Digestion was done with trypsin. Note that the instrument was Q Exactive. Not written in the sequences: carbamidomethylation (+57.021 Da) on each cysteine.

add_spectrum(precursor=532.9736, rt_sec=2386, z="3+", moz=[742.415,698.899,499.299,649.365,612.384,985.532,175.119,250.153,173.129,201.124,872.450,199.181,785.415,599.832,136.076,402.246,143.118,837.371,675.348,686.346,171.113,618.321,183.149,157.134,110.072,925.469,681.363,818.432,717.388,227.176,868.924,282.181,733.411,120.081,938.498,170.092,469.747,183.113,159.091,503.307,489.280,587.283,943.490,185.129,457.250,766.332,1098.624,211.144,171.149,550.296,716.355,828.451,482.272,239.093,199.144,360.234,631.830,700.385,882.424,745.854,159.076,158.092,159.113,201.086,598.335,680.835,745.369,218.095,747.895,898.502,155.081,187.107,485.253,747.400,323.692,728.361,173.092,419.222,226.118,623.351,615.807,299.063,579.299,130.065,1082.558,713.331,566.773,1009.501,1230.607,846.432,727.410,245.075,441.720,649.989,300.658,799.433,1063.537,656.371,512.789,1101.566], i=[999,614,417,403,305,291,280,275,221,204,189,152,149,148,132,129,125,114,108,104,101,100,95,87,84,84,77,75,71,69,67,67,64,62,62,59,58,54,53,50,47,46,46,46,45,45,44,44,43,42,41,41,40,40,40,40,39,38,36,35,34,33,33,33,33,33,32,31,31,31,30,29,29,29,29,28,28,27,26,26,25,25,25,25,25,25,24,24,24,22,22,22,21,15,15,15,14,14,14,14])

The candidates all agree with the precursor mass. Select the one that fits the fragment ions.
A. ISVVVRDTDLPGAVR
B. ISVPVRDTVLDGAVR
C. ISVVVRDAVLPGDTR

ISVVVRDTDLPGAVR, candidate A.

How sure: 99%
Peak annotations:
* 143.118 = int. AV-CO
* 155.081 = int. PG
* 158.092 = y(1)-NH3
* 159.113 = int. SV-CO
* 171.113 = int. AV
* 171.149 = int. VV-CO
* 173.129 = a(2)
* 175.119 = y(1)
* 183.113 = b(2)-H2O
* 183.149 = int. LP-CO
* 187.107 = int. SV
* 199.144 = int. VV
* 201.124 = b(2)
* 211.144 = int. LP
* 226.118 = int. PGA
* 250.153 = y(5)++
* 282.181 = b(3)-H2O
* 402.246 = y(4)
* 482.272 = y(5)-NH3
* 499.299 = y(5)
* 550.296 = y(10)++
* 598.335 = b(11)++
* 599.832 = y(11)++
* 612.384 = y(6)
* 649.365 = y(12)++
* 698.899 = y(13)++
* 727.410 = y(7)
* 733.411 = y(14)-H2O++
* 742.415 = y(14)++
* 828.451 = y(8)
* 925.469 = y(9)-H2O
* 943.490 = y(9)
* 985.532 = b(9)
* 1082.558 = y(10)-NH3
* 1098.624 = b(10)